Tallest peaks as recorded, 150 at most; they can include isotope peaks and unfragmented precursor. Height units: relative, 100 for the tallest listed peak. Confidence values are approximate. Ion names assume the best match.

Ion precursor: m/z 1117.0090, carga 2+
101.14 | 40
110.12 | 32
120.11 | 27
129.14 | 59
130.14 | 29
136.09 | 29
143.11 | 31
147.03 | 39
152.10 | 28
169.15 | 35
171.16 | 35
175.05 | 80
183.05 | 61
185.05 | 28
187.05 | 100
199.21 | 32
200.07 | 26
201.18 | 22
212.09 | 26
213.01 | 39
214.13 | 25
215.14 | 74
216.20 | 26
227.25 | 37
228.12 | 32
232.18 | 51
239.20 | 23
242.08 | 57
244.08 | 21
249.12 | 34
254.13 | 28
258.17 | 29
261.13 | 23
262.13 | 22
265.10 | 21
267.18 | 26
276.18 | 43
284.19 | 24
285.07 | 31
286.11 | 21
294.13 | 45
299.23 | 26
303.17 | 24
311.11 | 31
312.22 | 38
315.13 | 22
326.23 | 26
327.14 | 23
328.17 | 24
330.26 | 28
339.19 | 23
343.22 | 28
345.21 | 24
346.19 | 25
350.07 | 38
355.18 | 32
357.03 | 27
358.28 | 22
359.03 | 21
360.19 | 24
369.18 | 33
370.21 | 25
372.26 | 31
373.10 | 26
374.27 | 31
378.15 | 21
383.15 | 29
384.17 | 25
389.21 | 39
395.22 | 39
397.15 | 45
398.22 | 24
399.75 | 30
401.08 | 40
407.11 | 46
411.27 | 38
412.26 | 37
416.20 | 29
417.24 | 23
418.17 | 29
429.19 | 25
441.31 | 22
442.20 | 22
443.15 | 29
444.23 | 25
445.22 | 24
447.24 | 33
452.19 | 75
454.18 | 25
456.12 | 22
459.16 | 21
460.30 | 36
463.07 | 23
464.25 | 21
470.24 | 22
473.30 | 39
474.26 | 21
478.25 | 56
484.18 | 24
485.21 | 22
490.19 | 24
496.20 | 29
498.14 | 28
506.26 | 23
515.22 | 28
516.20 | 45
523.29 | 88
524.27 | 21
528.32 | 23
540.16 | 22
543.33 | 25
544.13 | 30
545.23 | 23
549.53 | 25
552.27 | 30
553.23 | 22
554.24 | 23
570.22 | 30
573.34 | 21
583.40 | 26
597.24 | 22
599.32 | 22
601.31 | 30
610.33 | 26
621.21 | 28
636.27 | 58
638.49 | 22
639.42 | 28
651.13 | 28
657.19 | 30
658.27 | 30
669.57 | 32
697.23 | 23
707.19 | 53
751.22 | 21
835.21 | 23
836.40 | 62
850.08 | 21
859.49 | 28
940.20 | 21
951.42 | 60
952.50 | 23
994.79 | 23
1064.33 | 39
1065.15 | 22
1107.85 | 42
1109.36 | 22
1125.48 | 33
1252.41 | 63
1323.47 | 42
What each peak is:
y1 +R 175.05
y2 +G 232.18
y3 +Y 395.22
y4 +G 452.19
y5 +A 523.29
y6 +L 636.27
y7 +A 707.19
y8 +E 836.40
y9 +D 951.42
y10 +L 1064.33
y12 +GM 1252.41
y13 +A 1323.47
b2 +TL 215.14
b3 +Q 343.22
y3-NH3 378.15
b3-NH3 326.23
a2 187.05
a3 315.13
precursor-H2O(2+) 1107.85
imm. Y 136.09
y5 13C 524.27
y9 13C 952.50
y10 13C 1065.15
Plausible peptides:
- TLQSSDDYAGMLDEALAGYGR	0.99
Formula: C94H145N25O36S; Calculated monoisotopic mass: 2232.0005 Da; Error: +1.3 ppm; Stretches of unproven order: T1-L2, S4-Y8, G10-M11

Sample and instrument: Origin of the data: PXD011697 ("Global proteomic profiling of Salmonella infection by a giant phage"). The biological source of the sample is Salmonella phage SPN3US. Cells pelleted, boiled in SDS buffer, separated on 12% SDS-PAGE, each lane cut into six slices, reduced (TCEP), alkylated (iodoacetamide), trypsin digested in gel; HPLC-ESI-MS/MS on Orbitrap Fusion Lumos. The digesting enzyme was trypsin. Acquired on Orbitrap Fusion Lumos. Fragment m/z values are accurate only to about 0.5.